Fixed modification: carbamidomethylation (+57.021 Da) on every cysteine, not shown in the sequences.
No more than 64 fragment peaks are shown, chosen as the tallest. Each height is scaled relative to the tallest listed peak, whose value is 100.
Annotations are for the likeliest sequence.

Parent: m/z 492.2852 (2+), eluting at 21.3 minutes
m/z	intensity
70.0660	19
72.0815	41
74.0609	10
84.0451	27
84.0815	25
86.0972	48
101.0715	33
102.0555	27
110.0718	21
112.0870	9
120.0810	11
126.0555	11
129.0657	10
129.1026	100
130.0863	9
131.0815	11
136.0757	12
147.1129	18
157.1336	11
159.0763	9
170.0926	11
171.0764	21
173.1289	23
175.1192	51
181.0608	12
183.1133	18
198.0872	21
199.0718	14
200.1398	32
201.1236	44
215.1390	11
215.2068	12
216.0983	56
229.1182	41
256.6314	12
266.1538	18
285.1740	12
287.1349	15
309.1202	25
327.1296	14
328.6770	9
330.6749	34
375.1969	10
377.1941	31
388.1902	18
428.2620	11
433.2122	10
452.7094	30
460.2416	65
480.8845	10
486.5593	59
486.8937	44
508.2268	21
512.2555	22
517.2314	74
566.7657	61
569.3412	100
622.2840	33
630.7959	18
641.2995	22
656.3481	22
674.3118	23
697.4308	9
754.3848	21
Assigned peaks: 175.1192 -> y1 +R, 569.3412 -> y5, 285.1740 -> y5(2+), 697.4308 -> y6 +K, 216.0983 -> b2 +TN, 287.1349 -> b3 +A, 198.0872 -> b2-H2O, 199.0718 -> b2-NH3, 74.0609 -> a1, 70.0660 -> imm(P), 84.0815 -> imm(K-NH3), 86.0972 -> imm(L/I), 112.0870 -> imm(R-NH3)
Best hit: TNAKPPLSR (prob. 0.98)
Modified residues: none
Formula: C42H74N14O13
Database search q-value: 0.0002
Protein: Prolyl 4-hydroxylase alpha-1 subunit-like protein (Esi_0206_0006, D8LI73)
Taxon: Ectocarpus siliculosus
Precursor neutral mass: 982.556 Da
Residues whose order the peaks leave open: T1-N2, P5-S8

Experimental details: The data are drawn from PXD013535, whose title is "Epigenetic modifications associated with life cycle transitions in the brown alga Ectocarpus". The material is from Ectocarpus siliculosus. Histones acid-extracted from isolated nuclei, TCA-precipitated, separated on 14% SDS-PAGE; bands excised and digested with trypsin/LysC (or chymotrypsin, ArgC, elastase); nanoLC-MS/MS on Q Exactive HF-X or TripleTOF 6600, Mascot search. Recorded for this sample: strain: Ec32; material: histones from isolated nuclei; extract: acid-extracted histones, SDS-PAGE gel band, protease digest. The peptides come from proteins digested with trypsin. MS instrument: Q Exactive HF-X | fragmentation: HCD.